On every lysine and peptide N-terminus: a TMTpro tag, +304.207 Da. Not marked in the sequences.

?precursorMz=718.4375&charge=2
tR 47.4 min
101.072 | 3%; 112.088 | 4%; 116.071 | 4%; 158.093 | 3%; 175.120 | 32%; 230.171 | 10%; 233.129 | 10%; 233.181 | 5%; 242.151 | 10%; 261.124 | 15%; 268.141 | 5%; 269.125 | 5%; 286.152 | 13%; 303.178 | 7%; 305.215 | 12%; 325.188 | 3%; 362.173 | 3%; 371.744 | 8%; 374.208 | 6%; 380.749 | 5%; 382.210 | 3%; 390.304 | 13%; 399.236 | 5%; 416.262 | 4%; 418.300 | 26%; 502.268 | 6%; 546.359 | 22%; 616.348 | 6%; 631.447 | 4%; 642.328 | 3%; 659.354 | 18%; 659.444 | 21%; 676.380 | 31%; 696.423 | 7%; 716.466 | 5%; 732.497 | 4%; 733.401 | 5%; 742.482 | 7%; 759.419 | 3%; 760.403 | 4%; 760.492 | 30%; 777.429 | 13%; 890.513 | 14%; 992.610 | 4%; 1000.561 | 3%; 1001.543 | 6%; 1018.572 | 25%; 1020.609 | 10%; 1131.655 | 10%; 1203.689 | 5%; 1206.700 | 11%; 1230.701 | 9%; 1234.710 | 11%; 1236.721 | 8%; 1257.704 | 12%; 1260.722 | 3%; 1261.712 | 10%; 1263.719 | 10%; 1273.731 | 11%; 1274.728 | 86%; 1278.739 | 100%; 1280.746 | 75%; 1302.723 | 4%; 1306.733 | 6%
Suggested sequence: LQLTPYIQR
Confidence: confident
Elemental formula: C60[13C]7H111N15[15N]2O17 | Explained intensity: 43% | Backbone bonds with an ion: 7 of 8 | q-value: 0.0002 | From protein: Apolipoprotein A-IV (Apoa4, P06728) | Taxon: Mus musculus
Labelled peaks: y1 = 175.120; y2 = 303.178; y3 = 416.262; y5 = 676.380; y6 = 777.429; y7 = 890.513; y8 = 1018.572; b1 = 418.300; b2 = 546.359; b3 = 659.444; b4 = 760.492; b6 = 1020.609; y1-NH3 = 158.093; y2-NH3 = 286.152; y3-NH3 = 399.236; y5-NH3 = 659.354; y6-H2O = 759.419; y6-NH3 = 760.403; y8-H2O = 1000.561; y8-NH3 = 1001.543; b4-H2O = 742.482; a1 = 390.304; a3 = 631.447; a4 = 732.497; a6 = 992.610; int(TPY) = 362.173; int(PYI) = 374.208; int(PYIQ) = 502.268; immonium Q = 101.072; immonium R-NH3 = 112.088; cleaved tag = 305.215

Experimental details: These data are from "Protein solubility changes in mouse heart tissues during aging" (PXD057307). The sample is from Mus musculus. Sample conditions: material: heart tissue; fraction: 31. Proteins were cut into peptides with trypsin. MS/MS on Q Exactive HF, fragmentation by HCD.